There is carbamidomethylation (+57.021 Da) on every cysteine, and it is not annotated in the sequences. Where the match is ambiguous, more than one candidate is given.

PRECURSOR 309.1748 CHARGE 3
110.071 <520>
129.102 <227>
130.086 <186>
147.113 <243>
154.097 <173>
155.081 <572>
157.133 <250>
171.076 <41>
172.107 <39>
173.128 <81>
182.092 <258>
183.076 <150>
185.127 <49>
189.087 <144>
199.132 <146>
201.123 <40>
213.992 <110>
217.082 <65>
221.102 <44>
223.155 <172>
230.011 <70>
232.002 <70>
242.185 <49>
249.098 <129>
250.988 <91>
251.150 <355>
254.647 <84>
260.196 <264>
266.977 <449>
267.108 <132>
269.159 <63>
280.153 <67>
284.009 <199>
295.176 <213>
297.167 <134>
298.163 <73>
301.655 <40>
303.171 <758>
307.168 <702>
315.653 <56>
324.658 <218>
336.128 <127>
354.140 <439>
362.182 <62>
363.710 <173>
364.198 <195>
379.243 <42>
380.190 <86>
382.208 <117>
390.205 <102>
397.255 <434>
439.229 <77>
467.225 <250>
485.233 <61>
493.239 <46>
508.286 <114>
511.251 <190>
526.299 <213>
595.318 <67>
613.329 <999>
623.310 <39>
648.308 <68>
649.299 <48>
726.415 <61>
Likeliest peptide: QALSEHLK
Confidence in the match: near certain
Molecular formula: C40H68N12O13
Theoretical neutral mass: 924.5029 Da
Share of listed intensity explained: 78%
Source protein: Stress-induced-phosphoprotein 1 (STIP1, P31948)
Protein positions: 516-523
Measured neutral mass: 924.503 Da
Peak labels: 110.071 Imm-H | 129.102 y1-18 | 130.086 y1-17 | 147.113 y1 | 157.133 internal AL-28 | 172.107 a2 | 173.128 internal LS-28 | 182.092 b2-18 | 183.076 b2-17 | 185.127 internal AL | 189.087 internal SE-28 | 199.132 y3(2+) | 201.123 internal LS | 217.082 internal SE | 223.155 internal HL-28 | 242.185 y2-18 | 249.098 internal EH-18 | 251.150 internal HL | 254.647 y4-18(2+) | 260.196 y2 | 267.108 internal EH | 295.176 b3-18 | 298.163 y5-18(2+) | 303.171 precursor-18(3+) | 307.168 y5(2+) | 324.658 b6-18(2+) | 336.128 internal SEH-18 | 354.140 internal SEH | 362.182 internal EHL-18 | 363.710 y6(2+) | 379.243 y3-18 | 380.190 internal EHL | 382.208 b4-18 | 390.205 b7(2+) | 397.255 y3 | 467.225 internal LSEH | 508.286 y4-18 | 511.251 b5-18 | 526.299 y4 | 595.318 y5-18 | 613.329 y5 | 648.308 b6-18 | 649.299 b6-17 | 726.415 y6

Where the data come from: Biological source: Homo sapiens. Spectra were acquired by HCD fragmentation.